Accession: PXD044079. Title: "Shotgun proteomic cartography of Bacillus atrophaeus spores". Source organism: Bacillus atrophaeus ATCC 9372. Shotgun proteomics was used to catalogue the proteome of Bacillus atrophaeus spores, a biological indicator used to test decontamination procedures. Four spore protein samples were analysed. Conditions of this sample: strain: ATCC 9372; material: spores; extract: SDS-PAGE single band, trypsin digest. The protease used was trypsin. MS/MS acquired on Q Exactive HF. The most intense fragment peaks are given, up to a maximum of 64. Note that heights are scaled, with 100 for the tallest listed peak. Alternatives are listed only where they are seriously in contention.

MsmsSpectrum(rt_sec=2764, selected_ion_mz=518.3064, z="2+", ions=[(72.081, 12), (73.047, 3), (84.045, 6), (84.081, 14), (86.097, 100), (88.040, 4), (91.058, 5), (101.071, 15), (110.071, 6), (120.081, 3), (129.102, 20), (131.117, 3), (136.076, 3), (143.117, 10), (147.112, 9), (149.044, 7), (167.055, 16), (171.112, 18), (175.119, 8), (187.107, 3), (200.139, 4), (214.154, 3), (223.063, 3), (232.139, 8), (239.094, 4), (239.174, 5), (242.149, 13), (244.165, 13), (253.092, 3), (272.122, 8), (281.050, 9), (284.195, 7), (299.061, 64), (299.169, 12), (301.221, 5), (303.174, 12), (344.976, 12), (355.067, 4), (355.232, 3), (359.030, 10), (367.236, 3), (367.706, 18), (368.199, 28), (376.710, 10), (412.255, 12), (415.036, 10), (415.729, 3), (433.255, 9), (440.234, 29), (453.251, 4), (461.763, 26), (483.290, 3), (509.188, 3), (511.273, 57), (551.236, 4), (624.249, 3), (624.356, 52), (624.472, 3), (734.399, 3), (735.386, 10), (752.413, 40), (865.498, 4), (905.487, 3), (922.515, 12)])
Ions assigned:
immonium Q-NH3: 84.045
immonium L/I: 86.097
immonium Q: 101.071
immonium H: 110.071
a2: 143.117
b2: 171.112
y1: 175.119
internal IQ-CO: 214.154
y2: 232.139
internal IQ: 242.149
b3: 284.195
internal GIQ: 299.169
y3: 303.174
internal IQL: 355.232
y7-NH3^2: 368.199
y7^2: 376.710
b4: 412.255
y8^2: 433.255
y4: 440.234
y9-NH3^2: 453.251
y9^2: 461.763
y5: 511.273
y6: 624.356
y7-NH3: 735.386
y7: 752.413
y8: 865.498
y9-NH3: 905.487
y9: 922.515
Likeliest peptide: IGIQLAHAGR
Match confidence: 99%
Modified residues: none | Error: -0.3 ppm | Protein match: NADPH dehydrogenase (namA, A0ABM5LYM7) | Residues: 99-108 | Organism: Bacillus atrophaeus | Order taken from the database: none